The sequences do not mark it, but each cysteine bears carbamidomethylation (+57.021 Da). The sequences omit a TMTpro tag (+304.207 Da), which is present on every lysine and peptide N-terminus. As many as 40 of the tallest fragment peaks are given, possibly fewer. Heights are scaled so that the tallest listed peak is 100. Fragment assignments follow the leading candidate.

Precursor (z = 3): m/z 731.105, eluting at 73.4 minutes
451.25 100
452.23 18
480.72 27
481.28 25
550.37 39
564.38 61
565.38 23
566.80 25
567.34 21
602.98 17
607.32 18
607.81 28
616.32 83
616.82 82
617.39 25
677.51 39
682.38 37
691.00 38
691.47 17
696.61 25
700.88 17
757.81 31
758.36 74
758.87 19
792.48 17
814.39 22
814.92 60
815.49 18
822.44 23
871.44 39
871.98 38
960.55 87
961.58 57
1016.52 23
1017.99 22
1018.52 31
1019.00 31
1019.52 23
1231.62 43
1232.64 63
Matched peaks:
* 451.25 = y1
* 452.23 = y1 isotope
* 480.72 = y6++
* 564.38 = y2
* 565.38 = y2 isotope
* 566.80 = b8++
* 607.32 = b9-H2O++
* 616.32 = b9++
* 677.51 = y3
* 691.47 = b11-H2O++ or a3
* 700.88 = b11++
* 758.36 = b12++
* 792.48 = y4
* 814.92 = b13++
* 871.44 = b14++
* 960.55 = y6
* 961.58 = y6 isotope
* 1231.62 = b9
Matches:
1) EREVVAGSVPADLLK (90%)
Theoretical neutral mass: 2190.2869 Da | Matched intensity: 54% | Backbone bonds with an ion: 6 of 14 | Protein match: Uncharacterized protein (KY5_2359c, A0A291Q7B8) | Position in protein: 49-63 | Species: Streptomyces formicae | Stretches of unproven order: E1-S8, P10-A11

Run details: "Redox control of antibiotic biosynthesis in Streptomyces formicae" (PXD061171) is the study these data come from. The origin of the sample is Streptomyces formicae. Sample details: material: whole-cell biomass; medium: SFM agar; time: 5 days growth. Cleaved with trypsin. Mass spectrometer Orbitrap Eclipse, fragmentation CID. Fragment tolerance: 0.5 m/z.